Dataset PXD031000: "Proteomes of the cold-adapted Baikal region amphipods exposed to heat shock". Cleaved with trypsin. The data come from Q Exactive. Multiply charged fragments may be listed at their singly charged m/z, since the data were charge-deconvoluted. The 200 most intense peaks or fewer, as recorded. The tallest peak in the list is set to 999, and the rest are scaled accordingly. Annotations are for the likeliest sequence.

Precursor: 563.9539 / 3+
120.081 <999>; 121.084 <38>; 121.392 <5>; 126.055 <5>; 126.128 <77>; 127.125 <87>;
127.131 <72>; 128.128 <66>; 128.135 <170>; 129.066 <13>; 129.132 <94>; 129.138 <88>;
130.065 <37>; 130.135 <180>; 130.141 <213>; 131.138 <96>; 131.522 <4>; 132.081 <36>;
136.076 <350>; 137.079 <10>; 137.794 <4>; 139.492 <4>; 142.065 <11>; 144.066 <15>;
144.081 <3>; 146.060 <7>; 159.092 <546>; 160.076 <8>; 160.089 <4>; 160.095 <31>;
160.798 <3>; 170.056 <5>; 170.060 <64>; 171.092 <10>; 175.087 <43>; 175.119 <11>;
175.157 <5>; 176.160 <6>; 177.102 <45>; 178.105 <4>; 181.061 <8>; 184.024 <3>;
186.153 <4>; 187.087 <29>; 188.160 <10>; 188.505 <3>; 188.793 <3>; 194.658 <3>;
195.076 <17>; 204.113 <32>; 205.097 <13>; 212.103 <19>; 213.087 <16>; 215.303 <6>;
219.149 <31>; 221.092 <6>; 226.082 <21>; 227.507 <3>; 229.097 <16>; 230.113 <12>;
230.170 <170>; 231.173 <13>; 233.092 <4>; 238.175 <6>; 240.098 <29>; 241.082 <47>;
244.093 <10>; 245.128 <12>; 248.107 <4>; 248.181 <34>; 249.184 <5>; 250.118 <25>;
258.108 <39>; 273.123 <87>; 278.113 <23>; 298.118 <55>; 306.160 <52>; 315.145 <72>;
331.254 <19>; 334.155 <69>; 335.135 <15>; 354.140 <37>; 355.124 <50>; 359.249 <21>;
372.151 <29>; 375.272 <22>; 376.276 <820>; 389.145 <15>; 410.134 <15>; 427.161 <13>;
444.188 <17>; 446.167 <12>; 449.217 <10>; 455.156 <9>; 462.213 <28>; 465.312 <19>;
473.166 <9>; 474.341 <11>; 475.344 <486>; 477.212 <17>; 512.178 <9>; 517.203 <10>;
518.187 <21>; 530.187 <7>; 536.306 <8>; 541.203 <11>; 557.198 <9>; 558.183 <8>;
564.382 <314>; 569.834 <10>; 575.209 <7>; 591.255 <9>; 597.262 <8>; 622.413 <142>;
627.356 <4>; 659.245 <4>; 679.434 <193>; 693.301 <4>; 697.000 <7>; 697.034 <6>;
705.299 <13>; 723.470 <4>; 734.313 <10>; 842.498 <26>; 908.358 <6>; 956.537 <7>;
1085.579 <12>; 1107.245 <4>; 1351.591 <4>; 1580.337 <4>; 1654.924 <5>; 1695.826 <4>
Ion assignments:
376.28	y1
475.34	y2
238.18	y2^2
622.41	y3
679.43	y4
842.50	y5
956.54	y6
1085.58	y7
144.07	b1
477.21	b3
734.31	b5
359.25	y1-17
273.12	b2-18
449.22	a3
177.10	GF-28 internal
205.10	GF internal
221.09	YG internal
226.08	EN-18 internal
230.11	QE-28 internal
240.10	QE-18 internal
244.09	EN internal
250.12	NY-28 internal
258.11	QE internal
278.11	NY internal
306.16	FW-28 internal
315.15	WQ internal
334.16	FW internal
335.14	NYG internal
354.14	QEN-18 internal
372.15	QEN internal
444.19	WQE internal
462.21	FWQ internal
591.26	FWQE internal
120.08	imm F
136.08	imm Y
159.09	imm W
230.17	tag ion
126.13	reporter
127.13	reporter
127.13	reporter
128.13	reporter
128.14	reporter
129.13	reporter
129.14	reporter
130.14	reporter
130.14	reporter
131.14	reporter
121.08	imm F+i
137.08	imm Y+i
160.10	imm W+i
178.11	GF-28 internal+i
231.17	tag ion+i
Candidates: {"(ac)-TFWQENYGFVK(tmt)": "very high"}
Molecular formula: C79[13C]4H113N16[15N]O21 | Calculated monoisotopic mass: 1688.8401 Da | Precursor mass error: -0.2 ppm | Bond coverage: 9 of 10 | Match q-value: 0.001